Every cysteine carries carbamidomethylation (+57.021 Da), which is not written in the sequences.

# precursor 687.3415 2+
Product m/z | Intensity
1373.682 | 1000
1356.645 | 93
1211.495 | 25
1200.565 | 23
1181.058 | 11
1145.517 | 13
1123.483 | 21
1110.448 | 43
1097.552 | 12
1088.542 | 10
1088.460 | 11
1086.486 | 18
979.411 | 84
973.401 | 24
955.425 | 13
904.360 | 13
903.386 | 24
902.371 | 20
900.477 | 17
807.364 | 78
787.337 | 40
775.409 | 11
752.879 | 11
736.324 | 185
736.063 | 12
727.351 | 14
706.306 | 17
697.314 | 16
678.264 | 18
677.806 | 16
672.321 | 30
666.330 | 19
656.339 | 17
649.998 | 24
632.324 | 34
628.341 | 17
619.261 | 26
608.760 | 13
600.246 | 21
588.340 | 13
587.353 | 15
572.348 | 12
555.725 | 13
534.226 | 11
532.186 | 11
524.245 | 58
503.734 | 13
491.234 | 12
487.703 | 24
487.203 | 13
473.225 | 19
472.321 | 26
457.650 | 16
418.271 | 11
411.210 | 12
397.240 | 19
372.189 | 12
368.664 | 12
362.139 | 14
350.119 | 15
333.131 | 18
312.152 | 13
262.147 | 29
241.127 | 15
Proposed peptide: REEWAN(+0.98)DALLR
Confidence: 70%
Fragment assignments:
| m/z | ion |
|---|---|
| 472.321 | y4 |
| 487.203 | b8++ |
| 587.353 | y5 |
| 672.321 | b5 |
| 787.337 | b6 |
| 902.371 | b7 |
| 973.401 | b8 |
| 1086.486 | b9 |
| 1088.542 | y9 |
| 1200.565 | y10-NH3 |
| 1373.682 | p |

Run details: This sample is of Mus musculus origin. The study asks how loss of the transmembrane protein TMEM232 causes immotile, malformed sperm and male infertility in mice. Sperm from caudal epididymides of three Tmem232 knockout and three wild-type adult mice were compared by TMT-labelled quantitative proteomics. Cleavage enzyme: trypsin. The data come from timsTOF Pro. Fragment m/z values are singly charged equivalents where a charge could be assigned, and as recorded otherwise.